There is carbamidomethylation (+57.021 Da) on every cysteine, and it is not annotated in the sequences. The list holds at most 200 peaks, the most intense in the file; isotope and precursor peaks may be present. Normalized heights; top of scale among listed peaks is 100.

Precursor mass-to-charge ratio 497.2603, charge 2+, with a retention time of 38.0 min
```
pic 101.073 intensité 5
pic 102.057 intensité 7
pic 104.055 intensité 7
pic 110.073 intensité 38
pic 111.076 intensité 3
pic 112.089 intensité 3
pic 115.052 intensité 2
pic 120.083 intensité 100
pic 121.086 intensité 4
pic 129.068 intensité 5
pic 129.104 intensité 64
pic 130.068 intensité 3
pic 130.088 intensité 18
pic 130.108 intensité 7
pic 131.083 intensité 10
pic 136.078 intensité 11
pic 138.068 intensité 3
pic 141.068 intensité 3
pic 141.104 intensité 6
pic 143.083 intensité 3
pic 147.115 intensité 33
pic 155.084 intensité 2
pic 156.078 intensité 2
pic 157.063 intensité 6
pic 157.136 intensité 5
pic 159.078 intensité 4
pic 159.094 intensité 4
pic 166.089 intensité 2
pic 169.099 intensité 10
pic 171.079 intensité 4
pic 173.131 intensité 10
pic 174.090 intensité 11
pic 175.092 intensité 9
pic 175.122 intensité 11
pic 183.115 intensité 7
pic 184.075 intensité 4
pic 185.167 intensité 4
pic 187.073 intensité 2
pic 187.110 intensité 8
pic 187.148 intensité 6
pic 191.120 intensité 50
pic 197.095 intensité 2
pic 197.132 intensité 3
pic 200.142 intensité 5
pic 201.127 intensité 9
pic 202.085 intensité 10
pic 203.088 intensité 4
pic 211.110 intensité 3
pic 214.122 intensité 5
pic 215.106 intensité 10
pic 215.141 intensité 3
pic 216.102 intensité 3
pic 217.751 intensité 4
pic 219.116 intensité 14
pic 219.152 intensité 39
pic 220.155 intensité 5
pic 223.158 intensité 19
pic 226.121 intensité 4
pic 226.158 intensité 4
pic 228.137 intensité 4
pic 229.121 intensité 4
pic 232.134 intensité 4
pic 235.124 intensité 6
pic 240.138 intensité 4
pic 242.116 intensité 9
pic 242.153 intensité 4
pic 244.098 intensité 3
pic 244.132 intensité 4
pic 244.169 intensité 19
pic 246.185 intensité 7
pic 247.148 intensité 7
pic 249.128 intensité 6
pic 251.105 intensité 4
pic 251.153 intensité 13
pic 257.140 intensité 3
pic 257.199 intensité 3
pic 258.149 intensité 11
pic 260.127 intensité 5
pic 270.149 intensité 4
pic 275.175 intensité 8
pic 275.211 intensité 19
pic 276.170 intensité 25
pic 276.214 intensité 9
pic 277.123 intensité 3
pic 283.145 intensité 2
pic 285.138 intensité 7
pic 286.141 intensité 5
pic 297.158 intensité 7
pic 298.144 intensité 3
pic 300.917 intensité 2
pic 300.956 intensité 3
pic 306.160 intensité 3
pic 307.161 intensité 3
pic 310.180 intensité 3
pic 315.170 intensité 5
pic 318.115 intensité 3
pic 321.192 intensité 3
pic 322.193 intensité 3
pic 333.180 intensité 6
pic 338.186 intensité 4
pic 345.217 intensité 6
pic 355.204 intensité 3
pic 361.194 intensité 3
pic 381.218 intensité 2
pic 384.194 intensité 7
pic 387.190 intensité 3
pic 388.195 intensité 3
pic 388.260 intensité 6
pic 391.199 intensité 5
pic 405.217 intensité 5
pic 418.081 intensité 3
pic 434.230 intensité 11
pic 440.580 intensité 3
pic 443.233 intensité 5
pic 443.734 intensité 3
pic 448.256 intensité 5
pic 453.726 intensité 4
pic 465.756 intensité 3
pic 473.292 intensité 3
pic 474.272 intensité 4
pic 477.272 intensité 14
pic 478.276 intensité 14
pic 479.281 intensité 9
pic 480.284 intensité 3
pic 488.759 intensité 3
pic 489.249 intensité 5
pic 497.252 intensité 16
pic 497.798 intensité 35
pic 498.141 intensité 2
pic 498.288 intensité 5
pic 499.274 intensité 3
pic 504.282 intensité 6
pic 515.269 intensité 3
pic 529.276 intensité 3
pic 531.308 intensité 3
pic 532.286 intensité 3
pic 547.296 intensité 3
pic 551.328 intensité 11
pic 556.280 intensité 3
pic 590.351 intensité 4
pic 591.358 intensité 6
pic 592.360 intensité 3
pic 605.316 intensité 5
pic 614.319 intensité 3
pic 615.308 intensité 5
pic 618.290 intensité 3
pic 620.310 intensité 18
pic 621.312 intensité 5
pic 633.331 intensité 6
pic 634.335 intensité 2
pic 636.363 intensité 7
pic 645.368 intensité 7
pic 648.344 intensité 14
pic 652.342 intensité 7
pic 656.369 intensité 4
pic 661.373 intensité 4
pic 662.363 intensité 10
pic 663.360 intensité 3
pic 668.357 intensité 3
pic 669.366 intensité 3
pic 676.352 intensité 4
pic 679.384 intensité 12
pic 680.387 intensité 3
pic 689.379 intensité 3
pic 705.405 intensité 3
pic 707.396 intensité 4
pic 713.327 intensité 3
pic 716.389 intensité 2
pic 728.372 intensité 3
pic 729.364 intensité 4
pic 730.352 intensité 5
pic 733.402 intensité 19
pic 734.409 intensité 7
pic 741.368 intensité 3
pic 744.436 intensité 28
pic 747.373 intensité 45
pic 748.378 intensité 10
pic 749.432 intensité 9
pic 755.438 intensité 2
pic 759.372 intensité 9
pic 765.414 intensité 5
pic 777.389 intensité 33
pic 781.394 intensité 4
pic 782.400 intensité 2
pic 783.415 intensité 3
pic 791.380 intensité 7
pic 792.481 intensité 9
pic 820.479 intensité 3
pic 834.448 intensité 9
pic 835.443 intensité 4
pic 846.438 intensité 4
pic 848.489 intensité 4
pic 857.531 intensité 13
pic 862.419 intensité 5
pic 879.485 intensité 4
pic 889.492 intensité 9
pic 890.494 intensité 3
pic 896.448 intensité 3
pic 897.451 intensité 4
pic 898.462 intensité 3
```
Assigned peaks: 175.122: y1; 276.170: y2; 391.199: y3; 504.282: y4; 633.331: y5; 747.373: y6; 846.438: y7; 247.148: b2; 361.194: b3; 244.132: y4-NH3²⁺; 729.364: y6-H2O; 730.352: y6-NH3; 219.152: a2; 102.057: immonium E; 112.089: immonium R-NH3; 120.083: immonium F; 121.086: immonium F M+1; 220.155: a2 M+1; 634.335: y5 M+1; 748.378: y6 M+1
Call: FVNELDTR - 0.99
Elemental formula: C43H68N12O15
Matched intensity: 19%
Bonds covered: 7 of 7
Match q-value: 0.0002
Precursor neutral mass: 992.506 Da
Stretches of unproven order: none

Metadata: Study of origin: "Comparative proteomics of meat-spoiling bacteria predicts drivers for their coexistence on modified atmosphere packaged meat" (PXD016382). Experimental condition: material: bacterial cells; medium: meat simulation medium; time: exponential growth phase. Enzyme used for proteolysis: trypsin. Instrument and fragmentation method: Q Exactive HF-X, HCD.